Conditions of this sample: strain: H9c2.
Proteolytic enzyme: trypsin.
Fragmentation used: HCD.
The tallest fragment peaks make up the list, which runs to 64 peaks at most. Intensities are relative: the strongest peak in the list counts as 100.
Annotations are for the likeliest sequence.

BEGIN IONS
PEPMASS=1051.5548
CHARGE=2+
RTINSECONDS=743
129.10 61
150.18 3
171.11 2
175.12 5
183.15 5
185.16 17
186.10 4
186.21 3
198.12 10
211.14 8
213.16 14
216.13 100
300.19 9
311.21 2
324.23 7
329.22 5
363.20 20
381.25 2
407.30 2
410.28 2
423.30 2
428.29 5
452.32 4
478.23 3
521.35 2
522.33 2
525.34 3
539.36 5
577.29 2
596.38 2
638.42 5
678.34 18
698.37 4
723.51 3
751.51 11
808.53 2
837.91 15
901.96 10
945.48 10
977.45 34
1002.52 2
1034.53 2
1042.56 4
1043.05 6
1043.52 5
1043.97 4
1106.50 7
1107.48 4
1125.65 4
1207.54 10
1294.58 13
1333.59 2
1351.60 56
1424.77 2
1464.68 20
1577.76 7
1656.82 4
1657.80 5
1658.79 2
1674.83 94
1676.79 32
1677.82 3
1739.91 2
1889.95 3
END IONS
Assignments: 175.12 is y1+ +R; 363.20 is y3+ +ST; 478.23 is y4+ +D; 577.29 is y5+ +V; 678.34 is y6+ +T; 977.45 is y9+ +PSD; 1106.50 is y10+ +E; 1207.54 is y11+ +T; 1294.58 is y12+ +S; 1351.60 is y13+ +G; 1464.68 is y14+ +L; 1577.76 is y15+ +L; 1674.83 is y16+ +P; 837.91 is y16++; 901.96 is y17++ +K; 1889.95 is y18+ +S; 945.48 is y18++; 213.16 is b2+ +VI; 300.19 is b3+ +S; 428.29 is b4+ +K; 525.34 is b5+ +P; 638.42 is b6+ +L; 751.51 is b7+ +L; 808.53 is b8+ +G; 1125.65 is b11+ +STE; 1424.77 is b14+ +PSD; 1739.91 is b17+ +TVD; 1333.59 is y13-H2O+; 1656.82 is y16-H2O+; 1657.80 is y16-NH3+; 410.28 is b4-H2O+; 185.16 is a2+; 723.51 is a7+; 1042.56 is prec-H2O++; 1043.05 is prec-NH3++; 171.11 is internal LG; 183.15 is internal PL-CO; 198.12 is internal SK-H2O; 211.14 is internal PL; 216.13 is internal SK; 311.21 is internal ISK-H2O; 324.23 is internal PLL; 329.22 is internal ISK; 381.25 is internal PLLG; 452.32 is internal KPLL
First choice: VISKPLLGSTEPSDTVDSTR
Confidence: firm, 99%
Chemical formula: C89H152N24O34 | Calculated monoisotopic mass: 2101.0903 Da | Mass error: +2.3 ppm | Matched intensity: 80% | Neutral mass: 2101.095 Da